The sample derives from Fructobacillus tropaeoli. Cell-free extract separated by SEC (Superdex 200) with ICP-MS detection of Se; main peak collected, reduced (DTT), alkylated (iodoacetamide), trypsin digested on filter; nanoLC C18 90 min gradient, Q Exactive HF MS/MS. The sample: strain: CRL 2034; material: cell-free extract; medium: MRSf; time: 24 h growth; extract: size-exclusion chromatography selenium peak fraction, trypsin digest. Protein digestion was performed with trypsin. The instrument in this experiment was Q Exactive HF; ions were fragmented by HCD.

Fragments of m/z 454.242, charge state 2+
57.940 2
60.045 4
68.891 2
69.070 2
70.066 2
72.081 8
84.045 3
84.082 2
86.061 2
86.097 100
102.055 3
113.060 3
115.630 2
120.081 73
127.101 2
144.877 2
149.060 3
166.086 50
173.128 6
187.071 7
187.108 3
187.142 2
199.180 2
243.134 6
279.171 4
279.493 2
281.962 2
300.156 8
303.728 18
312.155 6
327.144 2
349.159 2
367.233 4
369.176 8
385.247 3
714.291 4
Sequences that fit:
  EGLIESLF | fairly high
Mods: none
Formula: C42H66N8O14
Explained intensity: 73%
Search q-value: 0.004
Measured neutral mass: 906.469 Da
Cleavage: one end was not made by the enzyme
Order not fixed by the main ion series: E1-G2, I4-S6
Ions assigned:
  60.05 immonium S
  84.05 immonium E-H2O
  86.10 immonium L/I
  102.06 a1
  120.08 immonium F
  166.09 y1
  187.07 b2
  243.13 int(IE)
  279.17 y2
  300.16 b3